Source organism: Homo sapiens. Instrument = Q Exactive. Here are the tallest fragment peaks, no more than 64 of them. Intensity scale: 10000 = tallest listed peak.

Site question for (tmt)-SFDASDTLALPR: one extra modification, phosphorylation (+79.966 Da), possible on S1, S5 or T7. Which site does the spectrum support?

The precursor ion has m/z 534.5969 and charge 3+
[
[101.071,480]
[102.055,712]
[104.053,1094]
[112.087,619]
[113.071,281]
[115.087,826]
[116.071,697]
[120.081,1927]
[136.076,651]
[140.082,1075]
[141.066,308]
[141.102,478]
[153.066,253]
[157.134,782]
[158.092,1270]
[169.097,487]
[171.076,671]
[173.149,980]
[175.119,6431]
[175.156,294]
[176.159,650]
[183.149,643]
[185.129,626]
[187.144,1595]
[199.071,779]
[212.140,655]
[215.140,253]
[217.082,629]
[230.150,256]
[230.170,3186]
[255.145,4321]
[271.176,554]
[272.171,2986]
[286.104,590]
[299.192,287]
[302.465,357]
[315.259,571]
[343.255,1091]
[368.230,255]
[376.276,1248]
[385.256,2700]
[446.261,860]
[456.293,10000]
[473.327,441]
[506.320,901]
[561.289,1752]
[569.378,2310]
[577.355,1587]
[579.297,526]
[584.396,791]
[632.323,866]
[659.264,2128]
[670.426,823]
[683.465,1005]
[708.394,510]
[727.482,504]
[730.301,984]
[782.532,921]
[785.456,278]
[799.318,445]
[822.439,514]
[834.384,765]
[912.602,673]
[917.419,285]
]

Answer: S1 ((tmt)-S(ph)FDASDTLALPR). The ion evidence from b3 at 659.264 and b4 at 730.301 matches a modified S1 and not a modification on S5. b3 at 659.264, y6 at 670.426 and b4 at 730.301 will fit S1 but will not fit T7.

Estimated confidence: 0.99
Peak assignments: 112.087 imm R-NH3; 120.081 imm F; 157.134 int LA-CO; 158.092 y1-NH3; 175.119 y1; 185.129 int LA; 187.144 int TL-CO; 199.071 int DT-H2O; 215.140 int TL; 217.082 int DT; 230.170 whole tag; 255.145 y2-NH3; 272.171 y2; 368.230 y3-NH3; 385.256 y3; 446.261 b2-H3PO4; 456.293 y4; 561.289 b3-H3PO4; 569.378 y5; 632.323 b4-H3PO4; 659.264 b3; 670.426 y6; 730.301 b4; 785.456 y7; 799.318 b5-H2O; 834.384 b6-H3PO4